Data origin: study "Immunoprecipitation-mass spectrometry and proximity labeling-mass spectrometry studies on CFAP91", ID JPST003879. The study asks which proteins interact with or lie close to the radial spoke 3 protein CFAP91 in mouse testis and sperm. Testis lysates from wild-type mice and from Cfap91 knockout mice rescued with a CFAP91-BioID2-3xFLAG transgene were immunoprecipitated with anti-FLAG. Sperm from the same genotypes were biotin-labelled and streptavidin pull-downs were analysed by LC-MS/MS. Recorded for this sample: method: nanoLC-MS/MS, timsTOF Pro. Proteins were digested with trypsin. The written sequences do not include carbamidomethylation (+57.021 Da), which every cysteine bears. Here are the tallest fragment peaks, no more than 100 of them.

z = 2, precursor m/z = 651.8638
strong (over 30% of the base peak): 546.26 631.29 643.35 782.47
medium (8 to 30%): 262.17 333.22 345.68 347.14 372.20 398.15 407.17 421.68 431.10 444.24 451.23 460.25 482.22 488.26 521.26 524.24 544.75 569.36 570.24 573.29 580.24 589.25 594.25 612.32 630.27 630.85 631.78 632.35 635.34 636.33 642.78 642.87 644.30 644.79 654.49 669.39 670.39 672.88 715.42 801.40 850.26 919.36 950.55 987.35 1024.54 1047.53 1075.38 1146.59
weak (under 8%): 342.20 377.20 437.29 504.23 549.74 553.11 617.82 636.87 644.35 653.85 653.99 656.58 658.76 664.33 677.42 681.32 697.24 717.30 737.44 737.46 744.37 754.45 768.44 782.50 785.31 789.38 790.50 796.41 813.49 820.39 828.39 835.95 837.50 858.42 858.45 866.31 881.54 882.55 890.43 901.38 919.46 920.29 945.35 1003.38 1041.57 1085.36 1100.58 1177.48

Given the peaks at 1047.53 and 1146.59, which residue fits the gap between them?
The residue mass of valine (V) is 99.07, which matches the gap of 99.06.

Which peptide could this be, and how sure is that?
RVNLWLVCSR
Probability: 0.98

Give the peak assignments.
precursor-NH3^2+ 643.35; b6 782.47; b5 669.39; y8 1047.53; y9 1146.59; b8-NH3 1024.54; int(VCS) 347.14; y4 521.26; b8 1041.57; b7 881.54